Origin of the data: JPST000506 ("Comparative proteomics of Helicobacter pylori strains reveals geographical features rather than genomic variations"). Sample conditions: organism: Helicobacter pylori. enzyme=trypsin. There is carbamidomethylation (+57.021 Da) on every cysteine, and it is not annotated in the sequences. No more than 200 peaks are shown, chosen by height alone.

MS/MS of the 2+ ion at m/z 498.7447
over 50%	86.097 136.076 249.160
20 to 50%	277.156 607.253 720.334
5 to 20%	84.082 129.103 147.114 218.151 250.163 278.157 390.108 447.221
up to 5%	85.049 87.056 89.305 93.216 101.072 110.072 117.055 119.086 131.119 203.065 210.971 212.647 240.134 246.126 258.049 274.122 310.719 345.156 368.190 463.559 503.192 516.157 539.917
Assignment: IYLCGGDAK (confidence 99%)
Molecular formula: C43H69N11O14S
From protein: Type III pantothenate kinase (coaX, O25533)
Position in protein: 182-190
Neutral mass: 995.475 Da
Assigned peaks: 147.114 y1, 218.151 y2, 447.221 y5, 607.253 y6, 720.334 y7, 277.156 b2, 129.103 y1-H2O, 249.160 a2, 246.126 internal LC-CO, 274.122 internal LC, 390.108 internal CGGD, 84.082 imm K-NH3, 86.097 imm L/I, 136.076 imm Y, 250.163 a2 iso1, 278.157 b2 iso1